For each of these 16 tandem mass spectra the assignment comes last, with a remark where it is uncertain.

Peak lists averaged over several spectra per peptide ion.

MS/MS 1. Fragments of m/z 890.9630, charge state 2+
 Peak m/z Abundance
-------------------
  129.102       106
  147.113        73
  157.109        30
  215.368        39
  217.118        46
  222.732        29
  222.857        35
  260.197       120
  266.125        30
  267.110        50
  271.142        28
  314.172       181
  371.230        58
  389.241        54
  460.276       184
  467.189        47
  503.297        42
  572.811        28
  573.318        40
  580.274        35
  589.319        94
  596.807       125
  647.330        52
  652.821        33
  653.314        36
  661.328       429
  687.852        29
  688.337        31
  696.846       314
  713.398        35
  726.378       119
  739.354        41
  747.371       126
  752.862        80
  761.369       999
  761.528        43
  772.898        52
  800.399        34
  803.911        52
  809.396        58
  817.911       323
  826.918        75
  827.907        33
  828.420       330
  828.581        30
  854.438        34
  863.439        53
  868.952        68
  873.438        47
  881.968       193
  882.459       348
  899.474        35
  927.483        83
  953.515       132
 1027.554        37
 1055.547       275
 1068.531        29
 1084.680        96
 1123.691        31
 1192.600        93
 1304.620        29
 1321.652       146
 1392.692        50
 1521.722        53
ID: RGTPSTLDVQHEAELK
Confidence in the match: very strong
Elemental formula: C75H125N23O27; Bond coverage: 9 of 15
Ions assigned: 129.102: y(1)-H2O; 147.113: y(1); 260.197: y(2); 266.125: internal QH; 267.110: internal HE; 314.172: internal AEL; 371.230: y(3)-H2O; 389.241: y(3); 460.276: y(4); 467.189: internal HEAE; 589.319: y(5); 596.807: b(11) 2+; 652.821: b(12)-NH3 2+; 653.314: b(12)-NH3 2+ isotope; 661.328: b(12) 2+; 688.337: b(13)-NH3 2+; 696.846: b(13) 2+; 713.398: b(7); 726.378: y(6); 752.862: b(14)-NH3 2+; 761.369: b(14) 2+; 803.911: y(15)-H2O 2+; 809.396: b(15)-NH3 2+; 817.911: b(15) 2+; 828.420: b(8); 854.438: y(7); 882.459: p-NH3 2+; 927.483: b(9); 953.515: y(8); 1027.554: a(10); 1055.547: b(10); 1068.531: y(9); 1192.600: b(11); 1304.620: b(12)-NH3; 1321.652: b(12); 1392.692: b(13); 1521.722: b(14)

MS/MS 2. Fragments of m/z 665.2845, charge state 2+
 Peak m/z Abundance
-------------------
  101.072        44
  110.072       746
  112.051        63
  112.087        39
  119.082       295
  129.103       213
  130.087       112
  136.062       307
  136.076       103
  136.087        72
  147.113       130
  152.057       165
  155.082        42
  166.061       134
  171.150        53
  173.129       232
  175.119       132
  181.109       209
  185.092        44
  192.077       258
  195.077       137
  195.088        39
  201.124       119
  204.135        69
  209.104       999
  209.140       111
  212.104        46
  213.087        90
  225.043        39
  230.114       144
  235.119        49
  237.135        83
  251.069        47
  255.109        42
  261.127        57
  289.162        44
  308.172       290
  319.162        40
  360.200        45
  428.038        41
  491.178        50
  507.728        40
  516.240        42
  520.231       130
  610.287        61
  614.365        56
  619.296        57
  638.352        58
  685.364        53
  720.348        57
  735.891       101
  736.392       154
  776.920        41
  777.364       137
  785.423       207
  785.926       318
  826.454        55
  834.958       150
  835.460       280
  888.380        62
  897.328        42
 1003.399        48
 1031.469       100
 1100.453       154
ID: SLGS(ph)QGTVC(cam)AGGR
Confidence in the match: strong
Elemental formula: C48H85N18O22PS; Bond coverage: 8 of 12; From protein: Histidine--tRNA ligase (hisS, P60906)
Ions assigned: 101.072: Q immonium; 112.087: R-NH3 immonium; 173.129: a(2); 175.119: y(1); 201.124: b(2); 289.162: y(3); 360.200: y(4); 516.240: y(11)-H3PO4 2+; 520.231: y(5); 619.296: y(6); 720.348: y(7); 777.364: y(8); 1031.469: y(11)-H3PO4

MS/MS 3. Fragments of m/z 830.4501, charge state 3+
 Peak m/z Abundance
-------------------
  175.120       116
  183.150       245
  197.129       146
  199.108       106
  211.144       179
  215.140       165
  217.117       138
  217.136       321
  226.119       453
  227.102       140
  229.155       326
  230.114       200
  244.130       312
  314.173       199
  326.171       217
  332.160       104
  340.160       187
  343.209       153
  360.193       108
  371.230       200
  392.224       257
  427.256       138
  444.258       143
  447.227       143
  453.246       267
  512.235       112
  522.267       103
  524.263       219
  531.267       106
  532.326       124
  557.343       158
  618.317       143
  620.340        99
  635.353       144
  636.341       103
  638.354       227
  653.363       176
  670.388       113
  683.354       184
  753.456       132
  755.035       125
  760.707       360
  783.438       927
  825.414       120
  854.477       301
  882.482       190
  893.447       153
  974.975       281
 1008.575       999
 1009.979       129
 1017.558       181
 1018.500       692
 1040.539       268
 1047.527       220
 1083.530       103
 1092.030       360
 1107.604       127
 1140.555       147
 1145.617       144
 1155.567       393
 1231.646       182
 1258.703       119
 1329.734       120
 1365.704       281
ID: RYVITN(deam)GNQLAIQNDLLQSLSK
Confidence in the match: moderate
Other possibilities: RYVITNGN(deam)QLAIQNDLLQSLSK - very weak
The site of the modification is ambiguous.
Ions assigned (best match): 217.117: y(2)-NH3; 524.263: b(9) 2+; 532.326: b(4); 1017.558: y(9); 1047.527: b(9); 1145.617: y(10); 1231.646: b(11); 1258.703: y(11); 1329.734: y(12)

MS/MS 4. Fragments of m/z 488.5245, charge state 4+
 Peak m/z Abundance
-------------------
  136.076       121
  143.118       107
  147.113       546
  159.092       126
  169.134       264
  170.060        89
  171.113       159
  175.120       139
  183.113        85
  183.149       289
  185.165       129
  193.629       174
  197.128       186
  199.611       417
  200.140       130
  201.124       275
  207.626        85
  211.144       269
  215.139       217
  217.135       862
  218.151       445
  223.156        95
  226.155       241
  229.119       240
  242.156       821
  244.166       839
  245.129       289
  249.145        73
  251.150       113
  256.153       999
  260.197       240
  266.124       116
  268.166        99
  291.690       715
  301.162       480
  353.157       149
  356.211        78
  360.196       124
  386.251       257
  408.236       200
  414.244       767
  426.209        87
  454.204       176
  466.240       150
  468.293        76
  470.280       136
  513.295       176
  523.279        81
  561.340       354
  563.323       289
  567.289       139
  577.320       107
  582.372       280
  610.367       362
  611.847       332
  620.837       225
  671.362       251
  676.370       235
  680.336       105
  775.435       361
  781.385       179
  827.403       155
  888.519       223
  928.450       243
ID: SGRLPVTSGAHIVDFPVAK
Confidence in the match: very strong
Elemental formula: C88H143N25O25; Bond coverage: 13 of 18
Ions assigned: 147.113: y(1); 200.140: y(2)-H2O; 201.124: y(2)-NH3; 207.626: b(4) 2+; 218.151: y(2); 256.153: b(5) 2+; 266.124: internal GAH; 268.166: internal PVA; 301.162: b(3); 353.157: internal SGAH; 356.211: b(7) 2+; 386.251: a(4); 414.244: b(4); 513.295: y(9) 2+; 523.279: b(11)-H2O 2+; 561.340: y(5); 577.320: y(11) 2+; 582.372: a(6); 610.367: b(6); 620.837: y(12) 2+; 671.362: y(13) 2+; 676.370: y(6); 775.435: y(7); 888.519: y(8)

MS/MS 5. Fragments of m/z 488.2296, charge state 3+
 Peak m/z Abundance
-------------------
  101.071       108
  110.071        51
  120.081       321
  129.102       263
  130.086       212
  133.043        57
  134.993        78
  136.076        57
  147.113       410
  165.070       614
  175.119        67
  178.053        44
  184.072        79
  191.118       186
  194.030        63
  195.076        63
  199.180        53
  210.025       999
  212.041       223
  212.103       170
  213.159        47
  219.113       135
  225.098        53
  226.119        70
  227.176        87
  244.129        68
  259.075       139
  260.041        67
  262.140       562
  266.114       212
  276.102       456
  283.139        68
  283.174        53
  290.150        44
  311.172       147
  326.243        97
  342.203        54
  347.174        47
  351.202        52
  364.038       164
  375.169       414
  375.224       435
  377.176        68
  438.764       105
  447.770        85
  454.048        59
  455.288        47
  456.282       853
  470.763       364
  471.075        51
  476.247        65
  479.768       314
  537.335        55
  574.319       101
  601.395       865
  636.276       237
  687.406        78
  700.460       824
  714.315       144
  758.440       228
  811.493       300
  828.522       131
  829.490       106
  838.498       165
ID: SHVADFGIC(cam)VDSR
Confidence in the match: strong
Elemental formula: C61H95N19O21S; Bond coverage: 6 of 12; From protein: L-amino acid N-acetyltransferase AaaT (aaaT, P46854)
Ions assigned: 110.071: H immonium; 120.081: F immonium; 133.043: C(cam) immonium; 175.119: y(1); 225.098: b(2); 377.176: y(3); 476.247: y(4); 636.276: y(5); 714.315: b(7)

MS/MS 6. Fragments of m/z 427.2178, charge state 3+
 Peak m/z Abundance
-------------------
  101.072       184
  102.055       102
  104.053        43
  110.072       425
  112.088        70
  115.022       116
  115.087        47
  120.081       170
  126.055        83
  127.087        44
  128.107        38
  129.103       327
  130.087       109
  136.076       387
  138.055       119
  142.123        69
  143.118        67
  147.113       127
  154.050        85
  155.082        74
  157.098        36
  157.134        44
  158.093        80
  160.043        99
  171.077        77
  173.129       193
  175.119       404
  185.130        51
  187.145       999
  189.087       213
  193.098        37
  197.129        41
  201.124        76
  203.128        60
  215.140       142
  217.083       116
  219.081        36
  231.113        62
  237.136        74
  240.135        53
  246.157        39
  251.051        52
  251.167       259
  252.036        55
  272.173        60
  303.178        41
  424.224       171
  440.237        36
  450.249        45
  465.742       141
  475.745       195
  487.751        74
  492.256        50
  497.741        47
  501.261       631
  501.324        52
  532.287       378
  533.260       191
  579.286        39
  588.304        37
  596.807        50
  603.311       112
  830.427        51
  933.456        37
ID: SEISRQEFQR
Confidence in the match: very strong
Elemental formula: C53H86N18O19; Bond coverage: 7 of 9; From protein: Xaa-Pro aminopeptidase (pepP, P15034)
Ions assigned: 101.072: Q immonium; 102.055: E immonium; 112.088: R-NH3 immonium; 120.081: F immonium; 158.093: y(1)-NH3; 175.119: y(1); 189.087: a(2); 217.083: b(2); 303.178: y(2); 450.249: y(3); 475.745: y(7) 2+; 532.287: y(8) 2+; 579.286: y(4); 596.807: y(9) 2+; 933.456: y(7)-NH3

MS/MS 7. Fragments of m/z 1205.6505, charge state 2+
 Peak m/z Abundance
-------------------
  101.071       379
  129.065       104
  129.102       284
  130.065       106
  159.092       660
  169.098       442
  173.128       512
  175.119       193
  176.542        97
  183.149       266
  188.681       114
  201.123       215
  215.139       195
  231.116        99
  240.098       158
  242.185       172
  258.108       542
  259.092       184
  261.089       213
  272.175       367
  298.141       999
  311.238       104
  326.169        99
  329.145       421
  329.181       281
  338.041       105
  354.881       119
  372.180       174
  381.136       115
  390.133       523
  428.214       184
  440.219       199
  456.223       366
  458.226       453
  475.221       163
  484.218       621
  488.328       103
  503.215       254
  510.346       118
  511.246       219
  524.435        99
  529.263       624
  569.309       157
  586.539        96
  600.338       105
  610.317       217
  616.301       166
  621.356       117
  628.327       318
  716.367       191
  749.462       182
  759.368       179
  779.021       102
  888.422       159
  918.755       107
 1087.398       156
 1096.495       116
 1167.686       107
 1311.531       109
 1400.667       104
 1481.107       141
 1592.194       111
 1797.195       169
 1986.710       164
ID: SLQEAVMEEIIKPILPAEWLT
Confidence in the match: strong
Elemental formula: C111H180N24O33S; Bond coverage: 9 of 20; From protein: S-adenosylmethionine synthase (metK, P0A817)
Ions assigned: 101.071: Q immonium; 159.092: W immonium; 173.128: a(2); 201.123: b(2); 215.139: y(2)-H2O; 298.141: internal PAE; 329.145: internal QEA; 329.181: b(3); 372.180: internal EEI; 390.133: internal MEE; 428.214: internal QEAV; 440.219: b(4)-H2O; 458.226: b(4); 484.218: internal PAEW; 503.215: internal MEEI; 511.246: b(5)-H2O; 529.263: b(5); 600.338: a(6); 610.317: b(6)-H2O; 621.356: internal PILPAE; 628.327: b(6); 716.367: y(6); 759.368: b(7); 888.422: b(8); 1167.686: y(10)

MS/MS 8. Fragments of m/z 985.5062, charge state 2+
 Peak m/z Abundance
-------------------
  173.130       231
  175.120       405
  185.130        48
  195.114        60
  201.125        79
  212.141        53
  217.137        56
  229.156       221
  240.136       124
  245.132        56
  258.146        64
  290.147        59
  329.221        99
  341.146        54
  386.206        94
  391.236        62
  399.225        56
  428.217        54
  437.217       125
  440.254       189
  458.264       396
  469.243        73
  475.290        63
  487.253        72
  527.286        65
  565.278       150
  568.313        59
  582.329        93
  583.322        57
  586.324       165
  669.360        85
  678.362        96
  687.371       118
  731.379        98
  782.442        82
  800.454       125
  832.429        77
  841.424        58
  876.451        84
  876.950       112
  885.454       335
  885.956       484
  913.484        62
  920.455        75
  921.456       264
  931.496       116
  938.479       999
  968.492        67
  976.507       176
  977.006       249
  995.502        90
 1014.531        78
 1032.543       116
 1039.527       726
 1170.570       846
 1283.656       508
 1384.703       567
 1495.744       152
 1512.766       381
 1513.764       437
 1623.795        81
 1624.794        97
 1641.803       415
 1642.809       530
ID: SIKEQTLMTPYLQFDR
Confidence in the match: very strong
Elemental formula: C88H140N22O27S; Bond coverage: 14 of 15; From protein: Pantothenate kinase (coaA, P0A6I3)
Ions assigned: 173.130: a(2); 175.120: y(1); 201.125: b(2); 217.137: internal LM-CO; 240.136: internal KE-H2O; 245.132: internal LM; 258.146: internal KE; 290.147: y(2); 329.221: b(3); 386.206: internal KEQ; 437.217: y(3); 440.254: b(4)-H2O; 458.264: b(4); 487.253: internal KEQT; 565.278: y(4); 568.313: b(5)-H2O; 586.324: b(5); 669.360: b(6)-H2O; 678.362: y(5); 687.371: b(6); 782.442: b(7)-H2O; 800.454: b(7); 832.429: b(14)-NH3 2+; 841.424: y(6); 876.451: y(14)-H2O 2+; 876.950: y(14)-H2O 2+ isotope; 885.454: y(14) 2+; 885.956: y(14) 2+ isotope; 913.484: b(8)-H2O; 921.456: y(7)-NH3; 931.496: b(8); 938.479: y(7); 976.507: p-H2O 2+; 977.006: p-NH3 2+; 1014.531: b(9)-H2O; 1032.543: b(9); 1039.527: y(8); 1170.570: y(9); 1283.656: y(10); 1384.703: y(11); 1495.744: y(12)-NH3; 1512.766: y(12); 1513.764: y(12) isotope; 1623.795: y(13)-H2O; 1624.794: y(13)-H2O isotope; 1641.803: y(13); 1642.809: y(13) isotope

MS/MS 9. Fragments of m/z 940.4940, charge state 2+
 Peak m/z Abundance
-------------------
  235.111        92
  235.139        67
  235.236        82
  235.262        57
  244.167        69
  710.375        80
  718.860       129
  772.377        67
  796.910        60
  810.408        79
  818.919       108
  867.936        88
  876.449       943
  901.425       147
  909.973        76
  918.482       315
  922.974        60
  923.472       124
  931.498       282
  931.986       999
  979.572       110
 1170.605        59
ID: RMQLNEELRHEVTPK
Confidence in the match: strong
Elemental formula: C79H134N26O25S; Bond coverage: 5 of 14; From protein: ATP-dependent protease ATPase subunit HslU (hslU, P0A6H5)
Ions assigned: 244.167: y(2); 710.375: y(6); 718.860: b(11) 2+; 772.377: b(6); 810.408: b(13)-NH3 2+; 818.919: b(13) 2+; 901.425: b(7); 931.498: p-H2O 2+; 931.986: p-NH3 2+; 979.572: y(8); 1170.605: b(9)

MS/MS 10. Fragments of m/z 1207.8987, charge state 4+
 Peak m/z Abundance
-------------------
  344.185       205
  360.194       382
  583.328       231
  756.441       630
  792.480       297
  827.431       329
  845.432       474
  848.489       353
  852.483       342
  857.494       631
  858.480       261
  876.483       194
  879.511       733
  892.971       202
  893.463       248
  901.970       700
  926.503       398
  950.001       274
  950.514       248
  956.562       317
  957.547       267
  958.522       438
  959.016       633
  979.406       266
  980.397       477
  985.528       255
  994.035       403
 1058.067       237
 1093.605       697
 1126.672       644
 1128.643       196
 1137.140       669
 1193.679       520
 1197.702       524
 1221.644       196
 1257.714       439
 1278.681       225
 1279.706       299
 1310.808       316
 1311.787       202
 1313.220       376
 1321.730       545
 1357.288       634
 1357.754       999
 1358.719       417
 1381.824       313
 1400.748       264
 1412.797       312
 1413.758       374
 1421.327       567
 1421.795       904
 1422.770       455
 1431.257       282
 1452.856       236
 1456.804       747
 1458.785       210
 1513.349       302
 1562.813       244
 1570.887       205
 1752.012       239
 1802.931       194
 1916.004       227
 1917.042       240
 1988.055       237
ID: SQPRPLLSPPETEEQLLAQAQ(deam)QLSGYTLGELAALAGLVTPENLKR
Confidence in the match: weak
Other possibilities: SQPRPLLSPPETEEQLLAQAQQ(deam)LSGYTLGELAALAGLVTPENLKR - very weak; SQPRPLLSPPETEEQLLAQ(deam)AQQLSGYTLGELAALAGLVTPENLKR - very weak
The site of the modification is ambiguous.
Ions assigned (best match): 756.441: y(6); 792.480: b(7); 845.432: b(15) 2+; 857.494: y(7); 879.511: b(8); 892.971: b(16)-H2O 2+; 893.463: b(16)-NH3 2+; 901.970: b(16) 2+; 950.001: b(17)-NH3 2+; 950.514: b(17)-NH3 2+ isotope; 956.562: y(8); 958.522: b(17) 2+; 959.016: b(17) 2+ isotope; 985.528: b(18)-NH3 2+; 994.035: b(18) 2+; 1058.067: b(19) 2+; 1126.672: y(10); 1137.140: y(22) 2+; 1193.679: y(23) 2+; 1197.702: y(11); 1257.714: y(24) 2+; 1278.681: b(23) 2+; 1310.808: y(12); 1357.754: y(26) 2+; 1381.824: y(13); 1412.797: y(27)-H2O 2+; 1421.795: y(27) 2+; 1452.856: y(14); 1752.012: y(17); 1802.931: b(16); 1916.004: b(17)

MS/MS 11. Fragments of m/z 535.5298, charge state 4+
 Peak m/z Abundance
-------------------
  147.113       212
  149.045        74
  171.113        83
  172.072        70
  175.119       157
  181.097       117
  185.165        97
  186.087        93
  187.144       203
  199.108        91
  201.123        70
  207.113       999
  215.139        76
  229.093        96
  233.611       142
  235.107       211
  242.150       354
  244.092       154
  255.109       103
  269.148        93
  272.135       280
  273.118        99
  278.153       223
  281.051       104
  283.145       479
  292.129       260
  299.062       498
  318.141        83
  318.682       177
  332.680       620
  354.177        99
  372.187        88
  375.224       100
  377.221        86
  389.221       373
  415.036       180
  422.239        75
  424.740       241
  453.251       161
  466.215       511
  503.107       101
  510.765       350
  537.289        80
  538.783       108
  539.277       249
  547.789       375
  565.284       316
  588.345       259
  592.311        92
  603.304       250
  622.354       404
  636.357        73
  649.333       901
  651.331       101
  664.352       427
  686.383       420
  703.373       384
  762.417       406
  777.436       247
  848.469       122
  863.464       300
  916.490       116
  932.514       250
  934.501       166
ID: RN(deam)GHVVIAGDGQATLGNTVMK
Confidence in the match: very strong
Elemental formula: C89H151N29O30S; Bond coverage: 17 of 20; From protein: ATP-dependent protease subunit HslV (hslV, P0A7B8)
Ions assigned: 147.113: y(1); 171.113: internal LG; 172.072: internal GN; 186.087: internal GQ; 187.144: internal TL-CO; 201.123: internal TV; 215.139: internal TL; 233.611: b(4) 2+; 242.150: internal IAG; 244.092: internal AGD; 255.109: b(2)-NH3; 272.135: b(2); 273.118: internal GNT; 278.153: y(2); 283.145: b(5) 2+; 332.680: b(6) 2+; 372.187: internal GNTV; 377.221: y(3); 389.221: b(7) 2+; 424.740: b(8) 2+; 453.251: b(9) 2+; 466.215: b(4); 510.765: b(10) 2+; 537.289: a(5); 539.277: b(11) 2+; 565.284: b(5); 592.311: y(5); 603.304: b(12) 2+; 636.357: a(6); 649.333: y(6); 664.352: b(6); 762.417: y(7); 777.436: b(7); 848.469: b(8); 863.464: y(8); 916.490: y(9)-H2O; 934.501: y(9)

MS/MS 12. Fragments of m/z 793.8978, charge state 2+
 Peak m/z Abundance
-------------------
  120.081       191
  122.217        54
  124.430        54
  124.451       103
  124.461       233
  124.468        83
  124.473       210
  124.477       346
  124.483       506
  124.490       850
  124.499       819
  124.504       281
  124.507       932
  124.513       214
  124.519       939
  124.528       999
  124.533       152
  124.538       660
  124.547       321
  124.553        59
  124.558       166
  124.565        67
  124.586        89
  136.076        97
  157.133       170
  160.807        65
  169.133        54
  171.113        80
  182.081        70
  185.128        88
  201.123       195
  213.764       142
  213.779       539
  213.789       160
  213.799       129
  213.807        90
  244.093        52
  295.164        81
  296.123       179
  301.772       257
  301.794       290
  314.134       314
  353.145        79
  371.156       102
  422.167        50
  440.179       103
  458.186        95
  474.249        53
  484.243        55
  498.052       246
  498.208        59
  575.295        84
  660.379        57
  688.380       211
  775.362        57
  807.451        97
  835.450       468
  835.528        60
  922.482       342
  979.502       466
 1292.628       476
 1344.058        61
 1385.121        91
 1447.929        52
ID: RSVMTLFSGPTDIY
Confidence in the match: very strong
Elemental formula: C71H111N17O22S; Bond coverage: 8 of 13; From protein: Stringent starvation protein A (sspA, P0ACA3)
Ions assigned: 120.081: F immonium; 136.076: Y immonium; 182.081: y(1); 295.164: y(2); 474.249: b(4); 575.295: b(5); 660.379: a(6); 688.380: b(6); 807.451: a(7); 835.450: b(7); 922.482: b(8); 979.502: b(9); 1292.628: b(12)

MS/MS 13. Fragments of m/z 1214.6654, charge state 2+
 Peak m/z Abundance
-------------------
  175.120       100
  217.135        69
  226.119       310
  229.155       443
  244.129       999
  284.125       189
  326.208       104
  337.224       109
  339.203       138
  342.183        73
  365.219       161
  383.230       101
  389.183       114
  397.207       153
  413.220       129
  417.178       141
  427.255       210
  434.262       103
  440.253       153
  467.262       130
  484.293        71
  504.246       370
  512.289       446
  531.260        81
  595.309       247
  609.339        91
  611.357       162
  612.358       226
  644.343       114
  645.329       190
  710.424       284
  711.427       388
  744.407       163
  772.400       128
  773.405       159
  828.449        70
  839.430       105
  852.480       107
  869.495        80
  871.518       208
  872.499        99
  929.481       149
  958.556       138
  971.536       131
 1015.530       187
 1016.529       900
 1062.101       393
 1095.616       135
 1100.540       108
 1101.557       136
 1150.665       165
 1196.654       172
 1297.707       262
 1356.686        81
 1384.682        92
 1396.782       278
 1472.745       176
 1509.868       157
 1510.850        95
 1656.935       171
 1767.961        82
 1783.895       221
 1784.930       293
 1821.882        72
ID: SAFPQIQFIVTTHSPQVLSTVK
Confidence in the match: very strong
Elemental formula: C112H178N28O32; Bond coverage: 12 of 21
Ions assigned: 229.155: y(2)-NH3; 339.203: internal PQI; 434.262: y(4); 467.262: internal PQIQ; 531.260: b(5); 644.343: b(6); 744.407: a(7); 772.400: b(7); 871.518: y(8); 958.556: y(9); 1015.530: b(9)-NH3; 1062.101: y(19) 2+; 1095.616: y(10); 1196.654: y(11); 1297.707: y(12); 1396.782: y(13); 1509.868: y(14); 1510.850: y(14) isotope; 1656.935: y(15); 1767.961: y(16)-NH3

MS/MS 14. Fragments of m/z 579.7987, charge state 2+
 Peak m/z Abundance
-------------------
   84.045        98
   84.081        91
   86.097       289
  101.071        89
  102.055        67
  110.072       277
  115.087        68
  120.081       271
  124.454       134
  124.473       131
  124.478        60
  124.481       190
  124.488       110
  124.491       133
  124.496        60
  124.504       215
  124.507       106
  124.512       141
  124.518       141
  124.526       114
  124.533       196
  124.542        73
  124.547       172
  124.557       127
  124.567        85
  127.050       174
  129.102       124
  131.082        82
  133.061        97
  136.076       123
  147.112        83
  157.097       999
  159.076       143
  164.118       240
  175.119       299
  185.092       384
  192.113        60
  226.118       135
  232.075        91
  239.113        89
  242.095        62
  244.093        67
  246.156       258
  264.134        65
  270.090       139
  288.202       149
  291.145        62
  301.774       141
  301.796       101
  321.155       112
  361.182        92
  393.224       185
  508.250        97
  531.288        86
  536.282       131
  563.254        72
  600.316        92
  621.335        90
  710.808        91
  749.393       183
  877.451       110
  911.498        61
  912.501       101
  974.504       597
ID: SPPQQIDAFR
Confidence in the match: very strong
Elemental formula: C51H79N15O16; Bond coverage: 8 of 9
Ions assigned: 84.045: Q-NH3 immonium; 86.097: L/I immonium; 101.071: Q immonium; 120.081: F immonium; 157.097: a(2); 175.119: y(1); 185.092: b(2); 264.134: b(3)-H2O; 393.224: y(3); 508.250: y(4); 536.282: y(9) 2+; 621.335: y(5); 749.393: y(6); 877.451: y(7); 974.504: y(8)

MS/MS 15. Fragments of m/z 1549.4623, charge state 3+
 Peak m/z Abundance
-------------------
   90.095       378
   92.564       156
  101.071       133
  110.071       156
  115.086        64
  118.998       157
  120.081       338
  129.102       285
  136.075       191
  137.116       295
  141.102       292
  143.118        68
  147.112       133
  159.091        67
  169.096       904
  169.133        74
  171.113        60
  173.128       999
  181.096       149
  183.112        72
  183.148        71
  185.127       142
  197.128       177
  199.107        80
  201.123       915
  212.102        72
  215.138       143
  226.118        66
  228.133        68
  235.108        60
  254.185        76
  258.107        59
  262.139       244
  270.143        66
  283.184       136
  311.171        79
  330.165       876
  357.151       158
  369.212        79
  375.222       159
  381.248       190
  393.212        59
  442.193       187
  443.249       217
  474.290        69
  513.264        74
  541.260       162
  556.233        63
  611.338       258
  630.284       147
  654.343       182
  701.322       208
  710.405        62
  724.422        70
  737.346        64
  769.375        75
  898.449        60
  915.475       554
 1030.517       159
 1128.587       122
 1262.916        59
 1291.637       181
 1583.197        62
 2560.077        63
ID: SLELPAIVGTGSVTSQVKNDDYLILDAVN(deam)NQVYVNPTNEVIDK
Confidence in the match: very weak
Other possibilities: SLELPAIVGTGSVTSQVKNDDYLILDAVNN(deam)QVYVNPTNEVIDK - very weak; SLELPAIVGTGSVTSQVKN(deam)DDYLILDAVNNQVYVNPTNEVIDK - very weak
The site of the modification is ambiguous.
From protein: Phosphoenolpyruvate-protein phosphotransferase (ptsI, P08839)
Ions assigned (best match): 101.071: Q immonium; 129.102: y(1)-H2O; 136.075: Y immonium; 141.102: internal PA-CO; 143.118: internal AV-CO; 147.112: y(1); 169.096: internal PA; 171.113: internal AV; 173.128: a(2); 181.096: internal PT-H2O; 183.112: b(2)-H2O; 185.127: internal AI; 199.107: internal PT; 201.123: b(2); 212.102: internal NP; 228.133: internal QV; 262.139: y(2); 311.171: internal VNP; 330.165: b(3); 375.222: y(3); 381.248: internal PAIV; 442.193: internal PTNE; 443.249: b(4); 474.290: y(4); 541.260: internal PTNEV; 611.338: b(6); 654.343: internal PTNEVI; 724.422: b(7); 898.449: y(8)-NH3; 915.475: y(8); 1128.587: y(10); 1291.637: y(11)

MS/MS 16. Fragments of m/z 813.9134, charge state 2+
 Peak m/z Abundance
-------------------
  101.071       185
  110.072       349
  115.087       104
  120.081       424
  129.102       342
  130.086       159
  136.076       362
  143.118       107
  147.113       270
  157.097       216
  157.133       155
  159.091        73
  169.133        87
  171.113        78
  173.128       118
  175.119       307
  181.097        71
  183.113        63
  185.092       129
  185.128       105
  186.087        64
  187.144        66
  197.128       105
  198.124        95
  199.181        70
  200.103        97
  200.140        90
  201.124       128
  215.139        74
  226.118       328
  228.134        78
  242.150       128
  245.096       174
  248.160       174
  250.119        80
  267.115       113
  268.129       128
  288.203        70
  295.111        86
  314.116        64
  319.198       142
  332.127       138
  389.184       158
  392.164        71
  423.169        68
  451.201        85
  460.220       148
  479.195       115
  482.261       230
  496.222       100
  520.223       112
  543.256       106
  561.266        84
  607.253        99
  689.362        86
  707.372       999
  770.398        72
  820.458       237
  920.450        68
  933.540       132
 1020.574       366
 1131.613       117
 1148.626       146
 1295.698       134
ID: SPM(ox)FQSLLPQYATK
Confidence in the match: very strong
Elemental formula: C74H115N17O22S; Bond coverage: 12 of 13; From protein: Sorbitol-6-phosphate 2-dehydrogenase (srlD, P05707)
Ions assigned: 101.071: Q immonium; 120.081: F immonium; 129.102: y(1)-H2O; 130.086: y(1)-NH3; 136.076: Y immonium; 147.113: y(1); 157.097: a(2); 173.128: internal SL-CO; 183.113: internal SL-H2O; 185.092: b(2); 198.124: internal PQ-CO; 201.124: internal SL; 226.118: internal PQ; 245.096: internal PM(ox); 248.160: y(2); 267.115: internal M(ox)F-CO; 268.129: b(3)-CH4SO; 295.111: internal M(ox)F; 314.116: b(3)-H2O; 319.198: y(3); 332.127: b(3); 389.184: internal PQY; 392.164: internal PM(ox)F; 423.169: internal M(ox)FQ; 451.201: a(4); 460.220: internal PQYA; 479.195: b(4); 482.261: y(4); 520.223: internal PM(ox)FQ; 543.256: b(5)-CH4SO; 561.266: internal PQYAT; 607.253: b(5); 689.362: y(6)-H2O; 707.372: y(6); 770.398: y(13) 2+; 820.458: y(7); 920.450: b(8); 933.540: y(8); 1020.574: y(9); 1131.613: y(10)-NH3; 1148.626: y(10); 1295.698: y(11)

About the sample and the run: The sample is from Escherichia coli. The spectra were recorded with HCD fragmentation.